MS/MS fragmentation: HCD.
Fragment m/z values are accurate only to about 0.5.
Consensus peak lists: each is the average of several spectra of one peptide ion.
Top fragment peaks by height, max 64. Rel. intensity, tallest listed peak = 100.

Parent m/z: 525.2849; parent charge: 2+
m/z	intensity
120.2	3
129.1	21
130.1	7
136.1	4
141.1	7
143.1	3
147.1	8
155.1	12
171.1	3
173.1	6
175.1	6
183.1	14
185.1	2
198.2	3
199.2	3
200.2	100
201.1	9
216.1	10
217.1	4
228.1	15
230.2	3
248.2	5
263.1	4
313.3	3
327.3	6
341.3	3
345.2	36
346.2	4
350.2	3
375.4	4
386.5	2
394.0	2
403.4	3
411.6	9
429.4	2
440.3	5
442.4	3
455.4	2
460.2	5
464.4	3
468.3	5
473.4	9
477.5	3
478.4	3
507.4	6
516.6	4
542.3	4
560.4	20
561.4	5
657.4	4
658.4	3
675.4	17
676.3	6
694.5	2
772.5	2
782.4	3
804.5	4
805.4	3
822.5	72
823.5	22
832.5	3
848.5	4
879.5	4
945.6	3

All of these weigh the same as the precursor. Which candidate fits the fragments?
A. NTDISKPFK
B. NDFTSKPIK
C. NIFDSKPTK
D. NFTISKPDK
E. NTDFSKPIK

Answer: C
Counting the matched b and y ions gives 3 for A, 4 for B, 11 for C, 3 for D and 4 for E.

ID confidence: very strong, 99%
Identified fragments: {"imm(F)": 120.2, "y1-18": 129.1, "y1": 147.1, "a2": 200.2, "b2": 228.1, "y2-18": 230.2, "y2": 248.2, "y3-18": 327.3, "y3": 345.2, "b3": 375.4, "y7(2+)": 411.6, "y4-18": 455.4, "y4": 473.4, "y5-18": 542.3, "y5": 560.4, "y5 isotope": 561.4, "y6-18": 657.4, "y6": 675.4, "y6 isotope": 676.3, "y7-18": 804.5, "y7": 822.5, "y7 isotope": 823.5}